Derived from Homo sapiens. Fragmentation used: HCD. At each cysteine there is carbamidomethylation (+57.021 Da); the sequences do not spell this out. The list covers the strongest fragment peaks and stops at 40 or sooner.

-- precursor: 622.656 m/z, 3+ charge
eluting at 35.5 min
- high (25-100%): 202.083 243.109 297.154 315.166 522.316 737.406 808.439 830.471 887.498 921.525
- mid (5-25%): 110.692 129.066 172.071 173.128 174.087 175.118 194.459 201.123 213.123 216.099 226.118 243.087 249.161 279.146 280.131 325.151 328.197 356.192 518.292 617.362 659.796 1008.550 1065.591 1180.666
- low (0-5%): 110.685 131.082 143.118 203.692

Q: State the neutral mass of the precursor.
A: From (m/z − 1.00728) × 3 we get 1864.946 Da.

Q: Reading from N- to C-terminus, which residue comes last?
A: It is arginine (R).

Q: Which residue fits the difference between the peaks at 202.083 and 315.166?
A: Gap 113.083: leucine or isoleucine (L/I), residue mass 113.084.

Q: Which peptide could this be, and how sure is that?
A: NSISAVDNGSLANTPHLR
Probability correct: 99%

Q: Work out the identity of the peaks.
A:
172.071: internal-NG
173.128: internal-SI-28
174.087: a2
175.118: y1
201.123: internal-SI
202.083: b2
216.099: internal-NT
297.154: b3-18
315.166: b3
522.316: y4
737.406: y6
808.439: y7
921.525: y8
1008.550: y9
1065.591: y10

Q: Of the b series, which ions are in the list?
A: b2 and b3.